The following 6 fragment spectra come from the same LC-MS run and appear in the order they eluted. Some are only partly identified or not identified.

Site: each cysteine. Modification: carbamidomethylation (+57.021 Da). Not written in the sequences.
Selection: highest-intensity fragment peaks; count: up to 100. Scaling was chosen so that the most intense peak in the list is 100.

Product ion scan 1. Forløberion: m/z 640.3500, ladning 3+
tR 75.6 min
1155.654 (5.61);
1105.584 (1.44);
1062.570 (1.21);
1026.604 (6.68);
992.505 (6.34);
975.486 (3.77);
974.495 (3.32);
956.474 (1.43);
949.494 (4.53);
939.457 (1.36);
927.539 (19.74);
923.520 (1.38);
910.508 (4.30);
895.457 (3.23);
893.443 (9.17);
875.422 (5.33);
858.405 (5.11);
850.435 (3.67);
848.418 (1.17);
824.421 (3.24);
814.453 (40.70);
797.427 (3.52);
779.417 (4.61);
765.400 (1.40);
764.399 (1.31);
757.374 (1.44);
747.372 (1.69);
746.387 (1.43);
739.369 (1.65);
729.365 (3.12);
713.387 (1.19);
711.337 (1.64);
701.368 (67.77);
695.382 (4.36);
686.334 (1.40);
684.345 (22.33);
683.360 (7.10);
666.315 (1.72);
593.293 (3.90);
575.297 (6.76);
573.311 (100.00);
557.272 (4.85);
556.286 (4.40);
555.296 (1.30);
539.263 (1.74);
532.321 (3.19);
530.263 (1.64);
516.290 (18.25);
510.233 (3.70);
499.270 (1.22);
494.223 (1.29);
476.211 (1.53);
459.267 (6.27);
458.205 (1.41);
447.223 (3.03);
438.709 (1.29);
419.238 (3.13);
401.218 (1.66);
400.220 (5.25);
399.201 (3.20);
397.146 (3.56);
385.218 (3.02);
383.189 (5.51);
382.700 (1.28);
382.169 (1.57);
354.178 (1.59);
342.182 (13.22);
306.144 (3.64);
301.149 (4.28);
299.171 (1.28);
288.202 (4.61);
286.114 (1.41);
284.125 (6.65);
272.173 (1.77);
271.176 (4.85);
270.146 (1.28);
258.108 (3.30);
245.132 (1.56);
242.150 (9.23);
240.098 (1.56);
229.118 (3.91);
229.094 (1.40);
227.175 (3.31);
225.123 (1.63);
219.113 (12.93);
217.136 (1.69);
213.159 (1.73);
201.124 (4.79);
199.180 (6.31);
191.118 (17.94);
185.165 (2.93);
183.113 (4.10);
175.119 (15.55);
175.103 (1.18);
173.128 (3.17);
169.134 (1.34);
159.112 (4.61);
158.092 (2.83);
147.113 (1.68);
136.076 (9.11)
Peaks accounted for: y(1) (175.119); y(2) (288.202); y(4) (459.267); y(5) (516.290); y(6) (573.311); y(7) (701.368); y(8) (814.453); y(9) (927.539); y(10) (1026.604); y(11) (1155.654); b(2) (219.113); b(3) (306.144); b(5) (494.223); b(6) (593.293); b(7) (764.399); b(7)(2+) (382.700); b(8) (893.443); b(8)(2+) (447.223); b(9) (992.505); b(10) (1105.584); y(1)-NH3 (158.092); y(2)-NH3 (271.176); y(3)-NH3 (385.218); y(6)-NH3 (556.286); y(7)-NH3 (684.345); y(8)-NH3 (797.427); y(9)-NH3 (910.508); b(5)-H2O (476.211); b(7)-H2O (746.387); b(7)-NH3 (747.372); b(8)-H2O (875.422); b(8)-NH3(2+) (438.709); b(9)-H2O (974.495); b(9)-NH3 (975.486); a(2) (191.118); int. TV-CO (173.128); int. TV-H2O (183.113); int. VL-CO (185.165); int. LL-CO (199.180); int. TV (201.124); int. VL (213.159); int. LL (227.175); int. GGN (229.094); int. EV (229.118); int. LQ (242.150); int. GGGN (286.114); int. LQG (299.171); int. K[Carbamyl]E (301.149); int. VK[Carbamyl]E (400.220)
Best hit: FASSTVK[Carbamyl]EVLLQGGGNIR (confidence 90%)
Share of listed intensity explained: 75%

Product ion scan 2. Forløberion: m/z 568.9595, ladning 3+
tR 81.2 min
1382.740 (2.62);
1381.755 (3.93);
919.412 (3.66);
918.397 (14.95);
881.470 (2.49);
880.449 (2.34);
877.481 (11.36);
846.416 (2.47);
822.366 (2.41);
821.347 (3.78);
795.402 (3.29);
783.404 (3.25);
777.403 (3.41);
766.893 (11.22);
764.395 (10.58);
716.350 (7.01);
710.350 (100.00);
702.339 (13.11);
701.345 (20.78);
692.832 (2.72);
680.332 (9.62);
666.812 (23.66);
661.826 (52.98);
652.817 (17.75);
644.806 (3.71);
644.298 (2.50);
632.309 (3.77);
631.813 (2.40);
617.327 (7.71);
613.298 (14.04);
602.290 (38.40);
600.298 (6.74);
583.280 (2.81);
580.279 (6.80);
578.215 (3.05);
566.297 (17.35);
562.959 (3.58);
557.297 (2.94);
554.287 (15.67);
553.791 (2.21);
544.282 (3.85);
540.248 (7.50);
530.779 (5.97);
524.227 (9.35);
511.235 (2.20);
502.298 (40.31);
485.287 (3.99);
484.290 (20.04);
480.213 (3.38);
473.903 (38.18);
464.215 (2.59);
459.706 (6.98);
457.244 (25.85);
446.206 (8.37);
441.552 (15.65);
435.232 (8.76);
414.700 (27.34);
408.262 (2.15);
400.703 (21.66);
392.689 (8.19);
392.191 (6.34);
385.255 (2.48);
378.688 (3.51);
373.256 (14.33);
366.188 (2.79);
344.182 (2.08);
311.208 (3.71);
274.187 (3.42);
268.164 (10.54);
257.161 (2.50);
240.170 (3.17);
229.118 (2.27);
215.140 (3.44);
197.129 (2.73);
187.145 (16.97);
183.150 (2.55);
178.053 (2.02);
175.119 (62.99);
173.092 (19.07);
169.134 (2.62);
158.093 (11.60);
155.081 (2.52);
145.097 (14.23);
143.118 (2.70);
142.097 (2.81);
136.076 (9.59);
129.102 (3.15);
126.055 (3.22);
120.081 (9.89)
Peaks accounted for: nothing assigned
Best hit: no reliable match

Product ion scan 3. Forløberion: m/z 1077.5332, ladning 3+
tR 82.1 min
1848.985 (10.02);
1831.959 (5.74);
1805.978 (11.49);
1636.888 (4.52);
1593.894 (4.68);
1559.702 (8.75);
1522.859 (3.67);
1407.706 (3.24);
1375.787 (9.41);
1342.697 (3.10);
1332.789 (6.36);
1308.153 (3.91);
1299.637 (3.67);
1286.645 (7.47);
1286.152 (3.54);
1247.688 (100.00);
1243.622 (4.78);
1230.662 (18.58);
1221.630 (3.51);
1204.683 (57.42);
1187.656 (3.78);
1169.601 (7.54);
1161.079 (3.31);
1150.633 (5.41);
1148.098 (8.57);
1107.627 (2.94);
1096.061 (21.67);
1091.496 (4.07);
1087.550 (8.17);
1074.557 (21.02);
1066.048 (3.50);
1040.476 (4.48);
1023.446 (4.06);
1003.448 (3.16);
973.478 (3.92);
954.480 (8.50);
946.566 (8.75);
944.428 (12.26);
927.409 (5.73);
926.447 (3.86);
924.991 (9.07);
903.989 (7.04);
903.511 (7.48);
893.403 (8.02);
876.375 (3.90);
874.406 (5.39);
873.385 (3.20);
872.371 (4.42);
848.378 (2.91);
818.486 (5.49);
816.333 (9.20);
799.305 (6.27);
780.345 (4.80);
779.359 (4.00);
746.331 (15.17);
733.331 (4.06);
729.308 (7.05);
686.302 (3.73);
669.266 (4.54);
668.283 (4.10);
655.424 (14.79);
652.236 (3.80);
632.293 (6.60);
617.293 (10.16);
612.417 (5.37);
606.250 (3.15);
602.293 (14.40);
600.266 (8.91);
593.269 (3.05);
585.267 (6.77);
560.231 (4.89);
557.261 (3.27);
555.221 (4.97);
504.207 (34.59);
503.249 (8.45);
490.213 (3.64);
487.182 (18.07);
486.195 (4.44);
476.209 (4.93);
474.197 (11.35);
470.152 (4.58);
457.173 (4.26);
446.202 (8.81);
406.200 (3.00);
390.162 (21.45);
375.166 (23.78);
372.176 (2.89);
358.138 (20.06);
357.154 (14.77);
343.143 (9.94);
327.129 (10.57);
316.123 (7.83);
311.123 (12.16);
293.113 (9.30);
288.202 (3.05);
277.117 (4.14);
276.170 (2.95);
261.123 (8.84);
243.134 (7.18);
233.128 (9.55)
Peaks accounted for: y(2) (288.202); y(5) (655.424); y(6) (818.486); y(10) (1150.633); y(11) (1247.688); y(12) (1375.787); y(13) (1522.859); y(14) (1636.888); y(16) (1848.985); y(16)(2+) (924.991); y(19)(2+) (1096.061); y(20)(2+) (1169.601); b(3) (375.166); b(4) (504.207); b(5) (617.293); b(6) (746.331); b(7) (893.403); b(8) (1040.476); y(11)-NH3 (1230.662); y(16)-NH3 (1831.959); y(19)-NH3(2+) (1087.550); y(20)-NH3(2+) (1161.079); b(3)-H2O (357.154); b(3)-NH3 (358.138); b(4)-H2O (486.195); b(4)-NH3 (487.182); b(5)-NH3 (600.266); b(6)-NH3 (729.308); b(7)-NH3 (876.375); b(8)-NH3 (1023.446); int. PY-CO (233.128); int. EI (243.134); int. PY (261.123); int. FK (276.170); int. EF (277.117); int. YE (293.113); int. PDN (327.129); int. PNM (343.143); int. EIE (372.176); int. PDNF (474.197); int. FPNM (490.213); int. PYEI (503.249); int. PNMPD (555.221); int. PGFGAY (593.269); int. PDNFK (602.293); int. PYEIE (632.293); int. PNMPDN (669.266); int. PYEIEF (779.359)
Best hit: NPYEIEFFPNMPDNFKPGFGAYPVK[Carbamyl]IR (confidence 85%)
Share of listed intensity explained: 59%

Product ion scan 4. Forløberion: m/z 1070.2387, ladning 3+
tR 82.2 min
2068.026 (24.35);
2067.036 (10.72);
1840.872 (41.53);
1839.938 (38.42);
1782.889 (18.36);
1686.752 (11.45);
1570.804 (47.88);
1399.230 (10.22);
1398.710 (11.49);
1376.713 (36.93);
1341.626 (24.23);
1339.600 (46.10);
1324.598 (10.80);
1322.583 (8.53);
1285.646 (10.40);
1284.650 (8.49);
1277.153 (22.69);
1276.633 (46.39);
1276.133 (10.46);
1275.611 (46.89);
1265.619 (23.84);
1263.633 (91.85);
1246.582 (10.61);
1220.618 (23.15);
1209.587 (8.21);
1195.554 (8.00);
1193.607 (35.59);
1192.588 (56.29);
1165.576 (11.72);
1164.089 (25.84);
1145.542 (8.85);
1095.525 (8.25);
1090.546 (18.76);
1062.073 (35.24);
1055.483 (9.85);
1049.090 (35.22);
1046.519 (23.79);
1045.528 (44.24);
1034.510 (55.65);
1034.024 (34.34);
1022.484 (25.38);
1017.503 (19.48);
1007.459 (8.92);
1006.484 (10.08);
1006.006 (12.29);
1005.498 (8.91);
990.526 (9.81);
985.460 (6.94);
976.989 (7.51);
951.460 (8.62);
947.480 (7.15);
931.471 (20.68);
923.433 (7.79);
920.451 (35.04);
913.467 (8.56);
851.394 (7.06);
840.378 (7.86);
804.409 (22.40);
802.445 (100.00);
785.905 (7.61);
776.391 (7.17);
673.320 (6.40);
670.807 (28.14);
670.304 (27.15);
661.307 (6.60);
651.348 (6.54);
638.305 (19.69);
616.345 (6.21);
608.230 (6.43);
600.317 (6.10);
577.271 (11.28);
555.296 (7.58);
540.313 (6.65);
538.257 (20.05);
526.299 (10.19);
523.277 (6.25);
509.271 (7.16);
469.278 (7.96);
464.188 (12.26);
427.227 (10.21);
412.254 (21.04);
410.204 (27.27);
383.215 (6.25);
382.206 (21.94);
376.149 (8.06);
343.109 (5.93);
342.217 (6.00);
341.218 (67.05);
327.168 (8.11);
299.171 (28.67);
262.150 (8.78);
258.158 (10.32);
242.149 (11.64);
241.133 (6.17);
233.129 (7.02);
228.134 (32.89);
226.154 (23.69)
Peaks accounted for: y(2) (262.150); y(8) (802.445); y(9) (931.471); y(10) (1045.528); y(10)(2+) (523.277); y(11) (1192.588); y(12) (1263.633); y(13) (1376.713); y(15) (1570.804); y(15)(2+) (785.905); y(17) (1782.889); y(18)(2+) (920.451); y(19)(2+) (976.989); y(20)(2+) (1005.498); y(21) (2067.036); y(21)(2+) (1034.024); y(22)(2+) (1090.546); y(23)(2+) (1164.089); y(24)(2+) (1220.618); y(25)(2+) (1284.650); b(3) (341.218); b(4) (412.254); b(5) (469.278); b(6) (526.299); y(9)-H2O (913.467); y(12)-NH3 (1246.582); y(25)-NH3(2+) (1276.133); b(6)-NH3 (509.271); int. GGI (228.134); int. VQA (299.171); y(20)(2+) M+1 (1006.006); y(25)-NH3(2+) M+1 (1276.633); y(21) M+1 (2068.026)
Best hit: IVQAGGIQLFLGGIGPDGHIAFNEPGSSLVSR selected as M+2 (confidence 95%)
Share of listed intensity explained: 47%

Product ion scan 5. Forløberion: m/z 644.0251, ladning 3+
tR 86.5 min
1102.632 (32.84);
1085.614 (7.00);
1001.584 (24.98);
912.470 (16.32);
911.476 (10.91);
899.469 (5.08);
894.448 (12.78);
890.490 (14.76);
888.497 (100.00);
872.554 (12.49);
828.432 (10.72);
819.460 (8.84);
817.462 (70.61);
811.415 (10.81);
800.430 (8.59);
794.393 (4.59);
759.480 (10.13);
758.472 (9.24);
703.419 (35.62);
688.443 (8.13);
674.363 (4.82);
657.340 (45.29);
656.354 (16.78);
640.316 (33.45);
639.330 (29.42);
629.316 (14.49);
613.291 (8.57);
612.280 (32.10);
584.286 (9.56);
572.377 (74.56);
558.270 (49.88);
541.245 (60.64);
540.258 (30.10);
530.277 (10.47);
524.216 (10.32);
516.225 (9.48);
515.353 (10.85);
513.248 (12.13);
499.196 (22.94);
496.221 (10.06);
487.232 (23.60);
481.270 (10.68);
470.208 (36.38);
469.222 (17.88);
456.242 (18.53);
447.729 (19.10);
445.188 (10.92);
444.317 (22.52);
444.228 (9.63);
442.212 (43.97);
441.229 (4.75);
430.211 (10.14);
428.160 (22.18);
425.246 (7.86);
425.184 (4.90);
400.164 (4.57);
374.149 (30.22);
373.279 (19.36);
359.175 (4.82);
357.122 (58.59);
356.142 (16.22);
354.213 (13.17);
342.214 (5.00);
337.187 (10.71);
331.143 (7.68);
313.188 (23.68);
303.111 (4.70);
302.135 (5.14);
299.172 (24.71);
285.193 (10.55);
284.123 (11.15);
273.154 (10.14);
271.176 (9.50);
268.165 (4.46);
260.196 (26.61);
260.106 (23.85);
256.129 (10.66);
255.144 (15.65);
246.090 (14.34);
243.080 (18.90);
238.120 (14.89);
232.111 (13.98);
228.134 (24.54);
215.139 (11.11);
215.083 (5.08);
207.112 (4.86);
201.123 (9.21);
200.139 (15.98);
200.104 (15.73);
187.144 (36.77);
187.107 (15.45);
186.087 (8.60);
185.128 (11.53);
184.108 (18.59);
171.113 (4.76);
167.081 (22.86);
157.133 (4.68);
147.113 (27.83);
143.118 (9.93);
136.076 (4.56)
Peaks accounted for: nothing assigned
Best hit: unassigned

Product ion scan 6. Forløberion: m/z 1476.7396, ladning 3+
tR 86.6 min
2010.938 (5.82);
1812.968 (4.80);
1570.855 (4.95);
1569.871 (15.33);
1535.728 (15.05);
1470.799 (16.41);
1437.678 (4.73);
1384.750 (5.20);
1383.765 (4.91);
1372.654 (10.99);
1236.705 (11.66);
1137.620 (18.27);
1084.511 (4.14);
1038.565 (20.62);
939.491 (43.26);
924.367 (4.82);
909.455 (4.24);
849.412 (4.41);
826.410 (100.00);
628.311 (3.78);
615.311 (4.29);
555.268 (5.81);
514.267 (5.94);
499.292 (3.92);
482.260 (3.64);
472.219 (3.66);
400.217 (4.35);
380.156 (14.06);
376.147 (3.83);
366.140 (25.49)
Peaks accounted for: y(4) (514.267); y(5) (615.311); y(7) (826.410); y(8) (939.491); y(9) (1038.565); y(10) (1137.620); y(11) (1236.705); y(12) (1383.765); y(13) (1470.799); y(14) (1569.871); y(17) (1812.968); b(5) (499.292); b(13) (1372.654); b(14) (1535.728); b(5)-NH3 (482.260); b(9)-H2O (909.455); int. TANL (400.217)
Best hit: VTANLIDAESDKDYPDYVFTQTQGSVVSFVVVLPNTGFYK selected as M+1 (confidence 85%)
Share of listed intensity explained: 76%

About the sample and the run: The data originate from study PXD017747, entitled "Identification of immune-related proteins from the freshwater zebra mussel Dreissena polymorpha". The sample was obtained from Dreissena polymorpha. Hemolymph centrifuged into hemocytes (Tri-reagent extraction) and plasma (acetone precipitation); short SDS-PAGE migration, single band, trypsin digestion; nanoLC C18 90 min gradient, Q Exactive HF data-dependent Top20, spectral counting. Protease: trypsin. Note that the instrument was Q Exactive HF.